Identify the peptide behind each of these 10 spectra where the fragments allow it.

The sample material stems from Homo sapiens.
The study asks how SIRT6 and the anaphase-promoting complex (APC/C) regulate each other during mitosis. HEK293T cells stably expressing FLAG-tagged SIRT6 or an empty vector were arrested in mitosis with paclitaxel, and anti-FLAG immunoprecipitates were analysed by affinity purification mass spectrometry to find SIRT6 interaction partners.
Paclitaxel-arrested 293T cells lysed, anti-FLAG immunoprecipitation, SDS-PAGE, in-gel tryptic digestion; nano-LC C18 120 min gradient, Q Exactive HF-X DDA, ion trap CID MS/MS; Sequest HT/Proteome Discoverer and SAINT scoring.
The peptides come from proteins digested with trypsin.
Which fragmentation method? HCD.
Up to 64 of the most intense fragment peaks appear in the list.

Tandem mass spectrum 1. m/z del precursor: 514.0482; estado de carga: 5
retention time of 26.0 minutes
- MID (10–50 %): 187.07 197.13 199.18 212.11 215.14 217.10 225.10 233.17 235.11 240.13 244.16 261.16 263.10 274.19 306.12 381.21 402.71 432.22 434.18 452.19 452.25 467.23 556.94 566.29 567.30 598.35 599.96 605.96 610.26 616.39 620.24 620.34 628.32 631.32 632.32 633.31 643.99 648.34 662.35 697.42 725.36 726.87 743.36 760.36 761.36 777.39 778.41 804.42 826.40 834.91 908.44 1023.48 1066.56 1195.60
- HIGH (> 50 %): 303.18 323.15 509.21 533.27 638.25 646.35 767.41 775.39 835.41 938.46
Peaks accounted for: 303.18 y2 | 432.22 y3 | 533.27 y4 | 646.35 y5 | 775.39 y6 | 938.46 y7 | 1066.56 y8 | 1195.60 y9 | 662.35 y10++ | 726.87 y11++ | 777.39 y12++ | 834.91 y13++ | 556.94 y13+++ | 908.44 y14++ | 605.96 y14+++ | 323.15 b2 | 452.19 b3 | 509.21 b4 | 638.25 b5 | 826.40 y13-NH3++ | 306.12 b2-NH3 | 434.18 b3-H2O | 620.24 b5-H2O | 610.26 a5 | 187.07 int EG | 197.13 int IT-H2O | 215.14 int IT | 233.17 int IF-CO | 235.11 int FD-CO | 261.16 int IF | 263.10 int FD | 835.41 y13++ iso1
ID: H[Carbamidomethyl]QEGEIFDTEKEKYEITEQR, probability 45%; or [Carbamidomethyl]-HQEGEIFDTEKEKYEITEQR, probability 30%
Too few site-determining ions to place the modification firmly.

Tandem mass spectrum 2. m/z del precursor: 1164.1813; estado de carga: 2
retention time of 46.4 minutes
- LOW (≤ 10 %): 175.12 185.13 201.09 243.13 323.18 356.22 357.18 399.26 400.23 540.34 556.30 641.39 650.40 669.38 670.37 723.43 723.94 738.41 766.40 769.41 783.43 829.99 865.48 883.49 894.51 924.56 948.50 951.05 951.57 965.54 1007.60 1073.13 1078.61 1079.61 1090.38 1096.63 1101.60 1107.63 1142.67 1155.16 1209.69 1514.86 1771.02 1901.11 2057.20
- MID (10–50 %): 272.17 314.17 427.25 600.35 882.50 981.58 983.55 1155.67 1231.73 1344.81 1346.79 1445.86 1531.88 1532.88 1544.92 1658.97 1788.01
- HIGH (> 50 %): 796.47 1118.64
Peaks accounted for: 175.12 y1 | 272.17 y2 | 400.23 y3 | 600.35 y5 | 796.47 y7 | 981.58 y8 | 1118.64 y9 | 1231.73 y10 | 1344.81 y11 | 1445.86 y12 | 723.43 y12++ | 1544.92 y13 | 1658.97 y14 | 829.99 y14++ | 1788.01 y15 | 894.51 y15++ | 1901.11 y16 | 951.05 y16++ | 1007.60 y17++ | 1107.63 y19++ | 185.13 b2 | 314.17 b3 | 427.25 b4 | 540.34 b5 | 669.38 b6 | 783.43 b7 | 882.50 b8 | 983.55 b9 | 1096.63 b10 | 1209.69 b11 | 1346.79 b12 | 1531.88 b13 | 1101.60 y9-NH3 | 1771.02 y15-NH3 | 766.40 b7-NH3 | 865.48 b8-NH3 | 965.54 b9-H2O | 1078.61 b10-H2O | 1079.61 b10-NH3 | 1514.86 b13-NH3 | 399.26 a4 | 641.39 a6 | 1155.16 precursor-H2O++ | 1155.67 precursor-NH3++ | 201.09 int AE | 243.13 int EL | 323.18 int HK[Carbamidomethyl] | 356.22 int ELL | 357.18 int LEN | 723.94 y12++ iso1 | 1532.88 b13 iso1
ID: IAELLENVTLIHK[Carbamidomethyl]PVSLQPR, probability 60%; or IAELLENVTLIH[Carbamidomethyl]KPVSLQPR, probability 15%
Too few site-determining ions to place the modification firmly.

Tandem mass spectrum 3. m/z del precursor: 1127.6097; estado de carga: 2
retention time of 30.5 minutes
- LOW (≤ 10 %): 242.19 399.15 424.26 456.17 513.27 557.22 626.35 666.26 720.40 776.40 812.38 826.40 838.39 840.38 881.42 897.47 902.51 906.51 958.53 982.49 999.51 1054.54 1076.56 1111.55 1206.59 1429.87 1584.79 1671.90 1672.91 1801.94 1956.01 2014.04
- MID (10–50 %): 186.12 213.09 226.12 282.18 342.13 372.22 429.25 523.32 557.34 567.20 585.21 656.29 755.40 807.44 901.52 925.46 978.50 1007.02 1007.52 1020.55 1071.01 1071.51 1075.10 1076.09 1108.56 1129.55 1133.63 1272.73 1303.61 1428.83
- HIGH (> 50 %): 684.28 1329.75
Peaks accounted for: 372.22 y3 | 557.34 y4 | 720.40 y5 | 807.44 y6 | 906.51 y7 | 1020.55 y8 | 1133.63 y9 | 1329.75 y11 | 1428.83 y12 | 1671.90 y15 | 1007.02 y18++ | 242.19 b2 | 826.40 b8 | 925.46 b9 | 897.47 a9 | 342.13 int PDE | 399.15 int PDEG | 424.26 int PVLN | 456.17 int PDEGG | 523.32 int PVLNV | 585.21 int PDEGGE | 1007.52 y18++ iso1 | 1672.91 y15 iso1
ID: LKPDEGGEVPVLNVSYK[Carbamidomethyl]PQK, probability 50%; or LKPDEGGEVPVLNVSYKPQK[Carbamidomethyl], probability 20%
Too few site-determining ions to place the modification firmly.

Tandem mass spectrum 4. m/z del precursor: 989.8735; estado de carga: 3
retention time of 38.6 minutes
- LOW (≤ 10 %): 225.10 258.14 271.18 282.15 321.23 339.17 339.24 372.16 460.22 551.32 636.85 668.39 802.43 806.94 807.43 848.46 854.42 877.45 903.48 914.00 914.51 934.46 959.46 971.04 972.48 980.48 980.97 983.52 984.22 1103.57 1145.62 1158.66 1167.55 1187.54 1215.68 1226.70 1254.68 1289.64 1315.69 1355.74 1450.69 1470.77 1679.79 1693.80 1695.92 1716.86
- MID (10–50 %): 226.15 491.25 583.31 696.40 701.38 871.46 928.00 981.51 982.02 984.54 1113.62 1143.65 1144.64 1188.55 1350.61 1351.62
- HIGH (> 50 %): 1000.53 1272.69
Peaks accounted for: 491.25 y4 | 701.38 y6 | 802.43 y7 | 903.48 y8 | 1000.53 y9 | 1113.62 y10 | 1226.70 y11 | 1355.74 y12 | 1470.77 y13 | 1695.92 y15 | 848.46 y15++ | 226.15 b2 | 339.24 b3 | 551.32 b5 | 1143.65 b10 | 1272.69 b11 | 636.85 b11++ | 806.94 b14++ | 871.46 b15++ | 928.00 b16++ | 984.54 b17++ | 258.14 y2-NH3 | 321.23 b3-H2O | 1254.68 b11-H2O | 583.31 int PKDEI | 696.40 int PKDEIL | 807.43 b14++ iso1
ID: KPLPDH[Carbamidomethyl]VSIVEPKDEILPTTPISEQK, probability 65%

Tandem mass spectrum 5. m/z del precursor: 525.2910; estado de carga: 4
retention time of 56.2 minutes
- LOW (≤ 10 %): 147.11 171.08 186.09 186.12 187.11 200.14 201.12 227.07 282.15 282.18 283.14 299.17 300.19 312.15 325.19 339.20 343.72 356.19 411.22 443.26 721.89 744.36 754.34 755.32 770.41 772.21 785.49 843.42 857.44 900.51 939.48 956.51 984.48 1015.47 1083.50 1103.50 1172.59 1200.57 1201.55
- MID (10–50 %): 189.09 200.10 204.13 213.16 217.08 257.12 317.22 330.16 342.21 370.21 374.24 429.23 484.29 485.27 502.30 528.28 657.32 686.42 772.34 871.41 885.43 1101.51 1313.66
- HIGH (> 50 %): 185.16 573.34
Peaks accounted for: 147.11 y1 | 204.13 y2 | 317.22 y3 | 374.24 y4 | 502.30 y5 | 573.34 y6 | 686.42 y7 | 343.72 y7++ | 785.49 y8 | 900.51 y9 | 213.16 b2 | 300.19 b3 | 429.23 b4 | 956.51 b9 | 1313.66 b12 | 186.12 y2-H2O | 187.11 y2-NH3 | 485.27 y5-NH3 | 770.41 y15-NH3++ | 282.18 b3-H2O | 411.22 b4-H2O | 939.48 b9-NH3 | 185.16 a2 | 186.09 int QG | 189.09 int SE-CO | 200.10 int AQ | 201.12 int IS | 217.08 int SE | 257.12 int AQG | 299.17 int QGI | 312.15 int ISE-H2O | 330.16 int ISE | 356.19 int QGIG | 370.21 int IAQG
ID: VISELN[Deamidated]GKNIEDVIAQGIGK, probability 55%; or VISELNGKN[Deamidated]IEDVIAQGIGK, probability 40%
Too few site-determining ions to place the modification firmly.
Organism: Homo sapiens

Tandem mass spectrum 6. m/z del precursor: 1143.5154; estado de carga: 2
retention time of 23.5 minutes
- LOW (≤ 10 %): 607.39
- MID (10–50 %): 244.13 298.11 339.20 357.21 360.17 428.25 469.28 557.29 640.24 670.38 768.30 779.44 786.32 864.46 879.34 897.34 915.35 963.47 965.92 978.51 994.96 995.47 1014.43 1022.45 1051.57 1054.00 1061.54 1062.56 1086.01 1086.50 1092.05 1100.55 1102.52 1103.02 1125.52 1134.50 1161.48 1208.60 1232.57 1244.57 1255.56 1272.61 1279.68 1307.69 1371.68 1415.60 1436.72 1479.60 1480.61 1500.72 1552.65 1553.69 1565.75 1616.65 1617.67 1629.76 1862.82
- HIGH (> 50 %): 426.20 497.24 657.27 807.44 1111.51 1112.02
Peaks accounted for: 298.11 y2 | 426.20 y3 | 497.24 y4 | 657.27 y5 | 786.32 y6 | 915.35 y7 | 1014.43 y8 | 1161.48 y9 | 1479.60 y12 | 1616.65 y13 | 1086.01 y18++ | 244.13 b2 | 357.21 b3 | 428.25 b4 | 557.29 b5 | 670.38 b6 | 807.44 b7 | 864.46 b8 | 978.51 b9 | 1125.52 b10 | 1272.61 b11 | 1371.68 b12 | 1500.72 b13 | 1629.76 b14 | 994.96 b17++ | 640.24 y5-NH3 | 768.30 y6-H2O | 897.34 y7-H2O | 1415.60 y12-CH4SO | 1552.65 y13-CH4SO | 1054.00 y18-CH4SO++ | 339.20 b3-H2O | 1061.54 b10-CH4SO | 1436.72 b13-CH4SO | 1565.75 b14-CH4SO | 779.44 a7 | 1111.51 precursor-CH4SO++ | 1134.50 precursor-H2O++ | 360.17 int C[Carbamidomethyl]AK | 995.47 b17++ iso1 | 1086.50 y18++ iso1 | 1112.02 precursor-CH4SO++ iso1 | 1480.61 y12 iso1
ID: DKLAELHGNM[Oxidation]FVEEC[Carbamidomethyl]AKC[Trioxidation]K, probability 85%
Mods: oxidation on M10, carbamidomethylation on C15 and trioxidation on C18
Mass error: +1.6 ppm
Organism: Homo sapiens

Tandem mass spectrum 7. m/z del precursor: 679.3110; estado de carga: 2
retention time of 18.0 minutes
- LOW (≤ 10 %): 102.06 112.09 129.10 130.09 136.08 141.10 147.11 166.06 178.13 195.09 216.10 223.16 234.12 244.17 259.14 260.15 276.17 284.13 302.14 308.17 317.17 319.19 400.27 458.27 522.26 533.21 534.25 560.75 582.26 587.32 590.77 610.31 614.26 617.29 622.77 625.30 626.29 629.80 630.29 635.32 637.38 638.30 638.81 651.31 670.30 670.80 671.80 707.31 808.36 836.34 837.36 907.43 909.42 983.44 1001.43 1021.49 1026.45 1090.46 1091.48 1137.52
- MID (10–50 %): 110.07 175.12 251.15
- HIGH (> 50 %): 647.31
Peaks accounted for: 175.12 y1 | 276.17 y2 | 651.31 y5 | 622.77 y10++ | 251.15 b2 | 308.17 b3 | 707.31 b6 | 259.14 y2-NH3 | 458.27 y4-CH4SO | 587.32 y5-CH4SO | 590.77 y10-CH4SO++ | 614.26 y10-NH3++ | 223.16 a2 | 647.31 precursor-CH4SO++ | 670.30 precursor-H2O++ | 670.80 precursor-NH3++ | 102.06 imm E | 110.07 imm H | 112.09 imm R-NH3 | 136.08 imm Y
ID: IHGYVDEVM[Oxidation]TR with a sodium ion in place of a proton (+21.982 Da) (unlocalised), probability 90%
Organism: Homo sapiens

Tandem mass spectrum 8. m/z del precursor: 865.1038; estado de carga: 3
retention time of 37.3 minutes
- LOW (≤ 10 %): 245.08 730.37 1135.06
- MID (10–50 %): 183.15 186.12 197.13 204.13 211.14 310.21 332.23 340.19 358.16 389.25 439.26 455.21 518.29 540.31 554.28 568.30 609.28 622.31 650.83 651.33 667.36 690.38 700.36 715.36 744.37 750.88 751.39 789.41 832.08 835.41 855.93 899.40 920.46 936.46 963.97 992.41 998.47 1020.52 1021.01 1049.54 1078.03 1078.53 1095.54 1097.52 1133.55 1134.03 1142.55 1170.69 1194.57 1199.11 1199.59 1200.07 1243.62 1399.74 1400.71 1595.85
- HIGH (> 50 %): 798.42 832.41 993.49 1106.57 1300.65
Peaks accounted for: 204.13 y1 | 332.23 y2 | 389.25 y3 | 518.29 y4 | 835.41 y7 | 936.46 y8 | 993.49 y9 | 1106.57 y10 | 1243.62 y11 | 622.31 y11++ | 1300.65 y12 | 650.83 y12++ | 700.36 y13++ | 1595.85 y15 | 798.42 y15++ | 855.93 y16++ | 920.46 y17++ | 963.97 y18++ | 1020.52 y19++ | 1078.03 y20++ | 1142.55 y21++ | 832.08 y23+++ | 197.13 b2 | 310.21 b3 | 439.26 b4 | 554.28 b5 | 667.36 b6 | 998.47 b9 | 744.37 b14++ | 186.12 y1-H2O | 730.37 y6-H2O | 1133.55 y21-H2O++ | 1134.03 y21-NH3++ | 183.15 int PL-CO | 211.14 int PL | 245.08 int ED | 340.19 int PLE | 358.16 int LED | 455.21 int PLED | 568.30 int PLEDL | 651.33 y12++ iso1 | 832.41 y23+++ iso1 | 1078.53 y20++ iso1
ID: VPLEDLSEDPVVGHLGTSTEEGKK[Carbamidomethyl], probability 70%; or VPLEDLSEDPVVGHLGTSTEEGK[Carbamidomethyl]K, probability 5%
Too few site-determining ions to place the modification firmly.

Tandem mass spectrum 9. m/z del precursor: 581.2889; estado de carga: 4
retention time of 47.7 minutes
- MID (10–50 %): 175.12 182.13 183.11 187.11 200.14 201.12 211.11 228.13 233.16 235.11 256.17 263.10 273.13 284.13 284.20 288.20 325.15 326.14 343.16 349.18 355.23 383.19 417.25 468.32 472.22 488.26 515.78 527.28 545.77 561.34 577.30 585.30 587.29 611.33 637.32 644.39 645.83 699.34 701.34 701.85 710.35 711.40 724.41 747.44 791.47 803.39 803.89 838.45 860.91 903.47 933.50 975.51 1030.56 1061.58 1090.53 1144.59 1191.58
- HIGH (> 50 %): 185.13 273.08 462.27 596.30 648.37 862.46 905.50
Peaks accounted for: 175.12 y1 | 288.20 y2 | 417.25 y3 | 611.33 y4 | 724.41 y5 | 838.45 y6 | 975.51 y7 | 488.26 y7++ | 1090.53 y8 | 545.77 y8++ | 1191.58 y9 | 596.30 y9++ | 645.83 y10++ | 710.35 y11++ | 803.39 y12++ | 228.13 b2 | 343.16 b3 | 587.29 y9-H2O++ | 637.32 y10-NH3++ | 701.34 y11-H2O++ | 211.11 b2-NH3 | 325.15 b3-H2O | 326.14 b3-NH3 | 472.22 b4-H2O | 585.30 b5-H2O | 699.34 b6-H2O | 200.14 a2 | 701.85 y11-H2O++ iso1 | 803.89 y12++ iso1
ID: QVDFLNWEVTDHNLH[Carbamidomethyl]ELR, probability 90%
Mods: carbamidomethylation on H15
Mass error: +3.3 ppm
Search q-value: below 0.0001
Organism: Homo sapiens

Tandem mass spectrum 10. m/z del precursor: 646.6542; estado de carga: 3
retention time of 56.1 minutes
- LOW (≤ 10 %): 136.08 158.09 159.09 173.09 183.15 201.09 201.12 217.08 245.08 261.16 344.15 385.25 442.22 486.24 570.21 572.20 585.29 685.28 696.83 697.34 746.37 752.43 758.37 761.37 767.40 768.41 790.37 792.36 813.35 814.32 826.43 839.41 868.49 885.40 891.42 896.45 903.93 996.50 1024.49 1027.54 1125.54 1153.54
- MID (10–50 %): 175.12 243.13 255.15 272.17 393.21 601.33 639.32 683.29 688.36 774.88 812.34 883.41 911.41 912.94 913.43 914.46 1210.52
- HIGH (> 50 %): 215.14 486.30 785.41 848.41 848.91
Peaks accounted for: 175.12 y1 | 272.17 y2 | 385.25 y3 | 486.30 y4 | 601.33 y5 | 688.36 y6 | 785.41 y7 | 393.21 y7++ | 914.46 y8 | 1027.54 y9 | 639.32 y11++ | 696.83 y12++ | 746.37 y13++ | 774.88 y14++ | 848.41 y15++ | 912.94 y16++ | 243.13 b2 | 812.34 b7 | 911.41 b8 | 1024.49 b9 | 1153.54 b10 | 158.09 y1-NH3 | 255.15 y2-NH3 | 767.40 y7-H2O | 896.45 y8-H2O | 839.41 y15-H2O++ | 903.93 y16-H2O++ | 215.14 a2 | 883.41 a8 | 996.50 a9 | 1125.54 a10 | 217.08 int DT | 848.91 y15++ iso1 | 913.43 y16++ iso1
ID: IEFGVDEVIEPSDTLPR + a sodium ion in place of a proton (+21.982 Da) (site open), probability 90%
Organism: Homo sapiens